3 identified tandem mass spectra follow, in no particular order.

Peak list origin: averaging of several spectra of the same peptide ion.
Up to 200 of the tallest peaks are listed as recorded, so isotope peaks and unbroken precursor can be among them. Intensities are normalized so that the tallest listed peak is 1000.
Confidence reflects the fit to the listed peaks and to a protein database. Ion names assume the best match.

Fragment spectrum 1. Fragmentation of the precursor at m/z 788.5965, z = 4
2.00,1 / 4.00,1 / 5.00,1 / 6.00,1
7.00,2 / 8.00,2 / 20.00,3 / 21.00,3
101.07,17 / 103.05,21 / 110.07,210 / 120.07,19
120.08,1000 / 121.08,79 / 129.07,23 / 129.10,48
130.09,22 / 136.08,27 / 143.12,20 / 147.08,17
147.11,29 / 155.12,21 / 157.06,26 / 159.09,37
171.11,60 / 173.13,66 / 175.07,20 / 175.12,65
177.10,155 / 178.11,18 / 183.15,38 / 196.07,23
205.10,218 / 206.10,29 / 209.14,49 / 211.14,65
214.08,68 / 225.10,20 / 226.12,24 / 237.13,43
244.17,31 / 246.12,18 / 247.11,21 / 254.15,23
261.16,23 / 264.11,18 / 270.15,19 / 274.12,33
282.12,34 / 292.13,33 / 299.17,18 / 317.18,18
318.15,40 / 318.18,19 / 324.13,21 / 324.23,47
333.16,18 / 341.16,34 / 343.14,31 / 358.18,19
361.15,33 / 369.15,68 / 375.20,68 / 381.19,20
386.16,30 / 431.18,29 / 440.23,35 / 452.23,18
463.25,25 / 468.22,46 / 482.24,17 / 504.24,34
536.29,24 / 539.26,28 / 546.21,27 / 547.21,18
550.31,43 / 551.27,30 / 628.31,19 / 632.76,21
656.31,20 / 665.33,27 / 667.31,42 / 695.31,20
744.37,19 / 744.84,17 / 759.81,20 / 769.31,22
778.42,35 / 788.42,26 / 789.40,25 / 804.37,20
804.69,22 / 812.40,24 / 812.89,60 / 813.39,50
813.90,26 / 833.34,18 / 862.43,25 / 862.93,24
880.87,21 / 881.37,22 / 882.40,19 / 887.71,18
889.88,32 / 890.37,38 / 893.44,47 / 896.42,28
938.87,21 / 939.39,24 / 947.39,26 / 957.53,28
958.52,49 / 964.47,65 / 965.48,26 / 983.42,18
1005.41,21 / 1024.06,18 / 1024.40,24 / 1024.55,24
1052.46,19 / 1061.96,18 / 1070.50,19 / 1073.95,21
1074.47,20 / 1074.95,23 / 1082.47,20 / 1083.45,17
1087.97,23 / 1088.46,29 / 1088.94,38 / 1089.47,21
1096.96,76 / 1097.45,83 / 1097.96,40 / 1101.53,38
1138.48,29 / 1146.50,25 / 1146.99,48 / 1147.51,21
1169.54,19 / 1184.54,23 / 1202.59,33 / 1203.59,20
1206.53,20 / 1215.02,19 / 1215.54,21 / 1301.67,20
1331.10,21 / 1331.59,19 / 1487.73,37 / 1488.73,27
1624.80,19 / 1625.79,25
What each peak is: 147.11 (y1 +K) | 261.16 (y2 +N) | 318.18 (y3 +G) | 375.20 (y4 +G) | 504.24 (y5 +E) | 667.31 (y6 +Y) | 896.42 (y8 +TQ) | 1070.50 (y10 +SS) | 1184.54 (y11 +N) | 833.34 (y15^2) | 889.88 (y16^2 +I) | 947.39 (y17^2 +D) | 1096.96 (y20^2 +AID) | 1146.50 (y21^2 +V) | 1215.02 (y22^2 +H) | 205.10 (b2 +FG) | 292.13 (b3 +S) | 129.10 (y1-H2O) | 130.09 (y1-NH3) | 358.18 (y4-NH3) | 1052.46 (y10-H2O) | 880.87 (y16-H2O^2) | 938.87 (y17-NH3^2) | 1087.97 (y20-H2O^2) | 1206.53 (y22-NH3^2) | 274.12 (b3-H2O) | 361.15 (b4-H2O) | 882.40 (b18-H2O^2) | 177.10 (a2) | 129.07 (internal-GA) | 143.12 (internal-VA-CO) | 147.08 (internal-SS-CO) | 157.06 (internal-SS-H2O) | 171.11 (internal-VA) | 175.07 (internal-SS) | 209.14 (internal-HV-CO) | 225.10 (internal-SH) | 237.13 (internal-HV) | 264.11 (internal-GSH-H2O) | 282.12 (internal-GSH) | 369.15 (internal-SGSH) | 381.19 (internal-GSHV) | 101.07 (immonium Q) | 110.07 (immonium H) | 120.08 (immonium F) | 136.08 (immonium Y) | 159.09 (immonium W) | 121.08 (immonium F+i) | 178.11 (a2+i) | 206.10 (b2+i) | 881.37 (y16-H2O^2+i) | 1088.46 (y20-H2O^2+i) | 1097.45 (y20^2+i) | 1097.96 (y20^2+2i) | 1146.99 (y21^2+i) | 1147.51 (y21^2+2i) | 1215.54 (y22^2+i)
Best match: FGSSISGSHVAIDDIEGAWNSSTQYEGGNK + a potassium ion in place of a proton (+37.956 Da) (site open) - 90%
Source protein: Glutamine synthetase (glnA, P0A9C5)

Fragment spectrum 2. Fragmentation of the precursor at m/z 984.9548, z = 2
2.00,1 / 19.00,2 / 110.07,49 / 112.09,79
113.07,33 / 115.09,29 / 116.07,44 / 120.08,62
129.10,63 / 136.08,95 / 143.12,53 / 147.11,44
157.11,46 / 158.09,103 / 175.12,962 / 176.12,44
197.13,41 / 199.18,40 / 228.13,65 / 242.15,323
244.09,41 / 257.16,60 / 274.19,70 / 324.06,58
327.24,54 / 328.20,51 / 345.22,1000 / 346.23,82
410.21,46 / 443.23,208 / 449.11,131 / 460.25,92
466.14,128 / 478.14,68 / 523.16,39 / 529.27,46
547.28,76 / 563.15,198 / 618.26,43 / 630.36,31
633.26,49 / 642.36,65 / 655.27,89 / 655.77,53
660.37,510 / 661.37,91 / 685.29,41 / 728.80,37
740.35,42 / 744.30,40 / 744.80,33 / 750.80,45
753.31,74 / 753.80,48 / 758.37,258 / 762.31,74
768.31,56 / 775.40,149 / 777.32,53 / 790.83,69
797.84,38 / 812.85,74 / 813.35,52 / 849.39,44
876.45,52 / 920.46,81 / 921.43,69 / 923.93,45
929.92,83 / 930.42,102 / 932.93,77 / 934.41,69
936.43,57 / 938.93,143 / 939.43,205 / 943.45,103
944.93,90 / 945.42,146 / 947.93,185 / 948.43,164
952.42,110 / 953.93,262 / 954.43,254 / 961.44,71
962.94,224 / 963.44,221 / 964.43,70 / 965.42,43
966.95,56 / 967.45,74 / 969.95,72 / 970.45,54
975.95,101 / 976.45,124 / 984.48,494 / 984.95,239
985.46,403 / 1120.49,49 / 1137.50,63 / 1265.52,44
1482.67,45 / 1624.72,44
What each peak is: 175.12 (y1 +R) | 274.19 (y2 +V) | 345.22 (y3 +A) | 460.25 (y4 +D) | 547.28 (y5 +S) | 660.37 (y6 +L) | 775.40 (y7 +D) | 876.45 (y8 +T) | 242.15 (b3 +AGL) | 157.11 (y1-H2O) | 158.09 (y1-NH3) | 257.16 (y2-NH3) | 328.20 (y3-NH3) | 443.23 (y4-NH3) | 529.27 (y5-H2O) | 642.36 (y6-H2O) | 758.37 (y7-NH3) | 975.95 (prec-H2O^2) | 984.95 (prec^2) | 228.13 (internal-IN) | 112.09 (immonium R-NH3) | 176.12 (y1+i) | 346.23 (y3+i) | 661.37 (y6+i) | 976.45 (prec-H2O^2+i) | 985.46 (prec^2+i)
Best match: AGLINSGGAAGGETDLSDAVR and a potassium ion in place of a proton (+37.956 Da), position not fixed by the fragments - 99%
Source protein: Fructose-bisphosphate aldolase class 1 (fbaB, P0A991)

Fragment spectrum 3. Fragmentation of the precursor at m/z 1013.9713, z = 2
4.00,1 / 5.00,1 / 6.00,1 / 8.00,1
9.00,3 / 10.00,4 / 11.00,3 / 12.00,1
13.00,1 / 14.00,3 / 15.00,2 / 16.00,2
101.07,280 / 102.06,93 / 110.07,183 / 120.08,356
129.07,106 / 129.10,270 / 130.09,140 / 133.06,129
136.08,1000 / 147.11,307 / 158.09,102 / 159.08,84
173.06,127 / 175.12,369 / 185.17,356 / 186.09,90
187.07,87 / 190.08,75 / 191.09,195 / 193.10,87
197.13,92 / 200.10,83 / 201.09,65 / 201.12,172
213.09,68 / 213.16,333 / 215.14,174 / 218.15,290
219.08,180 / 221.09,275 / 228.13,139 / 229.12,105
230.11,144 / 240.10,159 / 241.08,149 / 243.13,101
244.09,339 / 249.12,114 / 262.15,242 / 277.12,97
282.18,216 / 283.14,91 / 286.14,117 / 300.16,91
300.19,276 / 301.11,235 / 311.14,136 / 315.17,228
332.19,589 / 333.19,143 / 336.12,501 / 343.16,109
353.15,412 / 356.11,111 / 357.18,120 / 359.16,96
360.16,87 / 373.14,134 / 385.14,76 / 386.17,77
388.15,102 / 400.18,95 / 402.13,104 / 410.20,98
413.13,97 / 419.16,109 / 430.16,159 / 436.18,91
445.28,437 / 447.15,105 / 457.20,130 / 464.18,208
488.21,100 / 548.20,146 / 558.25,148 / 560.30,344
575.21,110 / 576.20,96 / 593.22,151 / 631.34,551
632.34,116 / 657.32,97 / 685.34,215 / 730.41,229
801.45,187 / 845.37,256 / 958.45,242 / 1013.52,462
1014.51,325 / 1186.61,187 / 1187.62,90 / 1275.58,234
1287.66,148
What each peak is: 147.11 (y1 +K) | 218.15 (y2 +A) | 332.19 (y3 +N) | 445.28 (y4 +I) | 560.30 (y5 +D) | 631.34 (y6 +A) | 730.41 (y7 +V) | 801.45 (y8 +A) | 1186.61 (y12) | 1287.66 (y13 +T) | 221.09 (b2 +YG) | 336.12 (b3 +D) | 464.18 (b4 +Q) | 593.22 (b5 +E) | 129.10 (y1-H2O) | 130.09 (y1-NH3) | 201.12 (y2-NH3) | 315.17 (y3-NH3) | 447.15 (b4-NH3) | 575.21 (b5-H2O) | 576.20 (b5-NH3) | 193.10 (a2) | 436.18 (a4) | 129.07 (internal-GA) | 158.09 (internal-NA-CO) | 159.08 (internal-TG) | 173.06 (internal-GD) | 186.09 (internal-NA) | 187.07 (internal-AD) | 200.10 (internal-QA) | 201.09 (internal-AE) | 228.13 (internal-IN) | 229.12 (internal-DI) | 230.11 (internal-TGA) | 244.09 (internal-DQ) | 249.12 (internal-FT) | 277.12 (internal-EF) | 286.14 (internal-VAD) | 300.16 (internal-ADI) | 301.11 (internal-GDQ) | 343.16 (internal-DIN) | 357.18 (internal-AVAD) | 359.16 (internal-TGAE) | 373.14 (internal-DQE) | 386.17 (internal-GAEQ) | 400.18 (internal-AEQA) | 430.16 (internal-GDQE) | 101.07 (immonium Q) | 102.06 (immonium E) | 120.08 (immonium F) | 136.08 (immonium Y) | 333.19 (y3+i) | 632.34 (y6+i) | 1187.62 (y12+i)
Best match: YGDQEFTGAEQAVADINAK - 99%
Modified residues: none
Calculated mass: 2025.9280 Da
Cleavages seen: 14 of 18
Source protein: Leu/Ile/Val-binding protein (livJ, P0AD96)

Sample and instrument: The sample comes from Escherichia coli. The spectra were recorded with HCD fragmentation.